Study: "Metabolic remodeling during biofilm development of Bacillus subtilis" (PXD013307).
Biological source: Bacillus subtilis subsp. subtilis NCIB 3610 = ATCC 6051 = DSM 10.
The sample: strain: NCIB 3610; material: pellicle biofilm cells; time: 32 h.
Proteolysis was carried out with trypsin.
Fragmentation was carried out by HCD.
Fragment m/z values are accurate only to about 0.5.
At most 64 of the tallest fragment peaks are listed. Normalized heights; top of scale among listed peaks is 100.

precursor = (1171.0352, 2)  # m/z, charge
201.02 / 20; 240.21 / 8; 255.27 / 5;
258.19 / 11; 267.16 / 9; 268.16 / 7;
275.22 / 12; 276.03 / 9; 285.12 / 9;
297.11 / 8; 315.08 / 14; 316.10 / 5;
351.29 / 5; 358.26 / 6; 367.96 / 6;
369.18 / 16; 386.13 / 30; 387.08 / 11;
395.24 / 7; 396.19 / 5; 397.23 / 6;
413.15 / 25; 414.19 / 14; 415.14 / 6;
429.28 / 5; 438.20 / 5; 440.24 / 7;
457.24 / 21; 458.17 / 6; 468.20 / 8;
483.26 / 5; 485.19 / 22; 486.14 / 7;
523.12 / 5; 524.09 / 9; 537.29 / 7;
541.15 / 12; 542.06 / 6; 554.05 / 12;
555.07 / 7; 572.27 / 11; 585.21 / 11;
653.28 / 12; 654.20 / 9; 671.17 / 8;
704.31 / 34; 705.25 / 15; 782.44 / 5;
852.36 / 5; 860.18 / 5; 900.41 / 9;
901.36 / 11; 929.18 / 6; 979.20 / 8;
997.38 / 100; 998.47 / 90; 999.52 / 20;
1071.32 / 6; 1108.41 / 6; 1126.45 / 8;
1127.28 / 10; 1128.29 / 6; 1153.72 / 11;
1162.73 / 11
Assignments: 413.15 [y3 +HEK] | 541.15 [y4 +Q] | 704.31 [y5 +Y] | 900.41 [y7 +PV] | 997.38 [y8 +P] | 1126.45 [y9 +E] | 201.02 [b2 +AE] | 386.13 [b4 +GQ] | 485.19 [b5 +V] | 572.27 [b6 +S] | 671.17 [b7 +V] | 395.24 [y3-H2O] | 1108.41 [y9-H2O] | 369.18 [b4-NH3] | 468.20 [b5-NH3] | 653.28 [b7-H2O] | 782.44 [b8-H2O] | 358.26 [a4] | 457.24 [a5] | 258.19 [b3 or y2-H2O] | 387.08 [b4 iso1] | 486.14 [b5 iso1] | 705.25 [y5 iso1]
Candidates: {"AEGQVSVEGDDQEPPVYQHEK": "firm, 99%"}
PTMs: none | Theoretical neutral mass: 2340.0506 Da | Intensity explained: 49% | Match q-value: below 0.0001 | Organism: Bacillus subtilis | Measured neutral mass: 2340.056 Da